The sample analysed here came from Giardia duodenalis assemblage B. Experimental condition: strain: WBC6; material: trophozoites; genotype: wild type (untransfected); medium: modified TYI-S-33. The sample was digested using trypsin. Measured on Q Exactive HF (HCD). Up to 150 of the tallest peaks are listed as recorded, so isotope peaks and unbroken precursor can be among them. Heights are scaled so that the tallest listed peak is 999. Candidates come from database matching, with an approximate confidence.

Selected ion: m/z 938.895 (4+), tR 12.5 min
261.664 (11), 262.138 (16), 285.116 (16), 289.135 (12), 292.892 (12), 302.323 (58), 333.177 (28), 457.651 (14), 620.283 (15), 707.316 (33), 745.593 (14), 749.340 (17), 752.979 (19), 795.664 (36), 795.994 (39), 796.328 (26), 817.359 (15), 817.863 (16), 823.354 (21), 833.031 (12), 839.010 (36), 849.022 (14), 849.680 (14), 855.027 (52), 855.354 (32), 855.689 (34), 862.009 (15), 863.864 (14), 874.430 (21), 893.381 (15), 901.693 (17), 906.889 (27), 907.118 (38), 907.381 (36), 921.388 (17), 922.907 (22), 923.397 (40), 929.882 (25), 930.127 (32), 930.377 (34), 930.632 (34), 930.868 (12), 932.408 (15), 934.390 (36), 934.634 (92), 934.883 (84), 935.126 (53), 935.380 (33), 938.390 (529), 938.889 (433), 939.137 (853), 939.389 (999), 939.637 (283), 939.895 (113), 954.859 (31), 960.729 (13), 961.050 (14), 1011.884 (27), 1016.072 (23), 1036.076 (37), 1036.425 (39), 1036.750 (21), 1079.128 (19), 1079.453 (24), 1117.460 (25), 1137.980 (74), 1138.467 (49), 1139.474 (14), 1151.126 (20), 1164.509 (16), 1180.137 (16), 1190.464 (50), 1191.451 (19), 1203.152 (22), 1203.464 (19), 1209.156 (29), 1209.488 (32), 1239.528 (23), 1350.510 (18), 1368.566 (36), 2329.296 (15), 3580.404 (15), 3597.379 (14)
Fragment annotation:
- 262.138: y2
- 285.116: b4-H2O
- 333.177: y3
- 620.283: y6
- 707.316: y7
- 752.979: b21+++
- 795.664: b22+++
- 795.994: b22+++ 13C
- 796.328: b22+++ 13C2
- 817.359: y15++
- 817.863: y15++ 13C
- 855.027: y23+++
- 855.354: y23+++ 13C
- 855.689: y23+++ 13C2
- 893.381: y24+++
- 922.907: y17++
- 932.408: y9-H2O
- 934.390: prec-H2O++++
- 934.634: prec-NH3++++
- 934.883: prec-NH3++++ 13C
- 935.126: prec-NH3++++ 13C2
- 935.380: prec-NH3++++ 13C3
- 938.889: prec++++
- 939.137: prec++++ 13C
- 939.389: prec++++ 13C2
- 939.637: prec++++ 13C3
- 954.859: b18++
- 960.729: y26+++
- 1011.884: b19++
- 1016.072: b28+++
- 1036.076: y28+++
- 1036.425: y19-NH3++
- 1137.980: y21++
- 1190.464: b12
- 1239.528: y12
- 1350.510: b13
- 1368.566: y13
Best match: GASSTDKPESDDC[+57.0215]KGEEDNPHKESTTQDSASEADK - very likely, 90%
Mods: carbamidomethylation on C13 | Chemical formula: C146H230N44O70S | Share of listed intensity explained: 69% | Bond coverage: 16 of 34 | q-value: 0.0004 | Order not shown by the fragments: G1-K7, P8-E9, S10-D11, G15-D18, S24-D28, A30-E32, D34-K35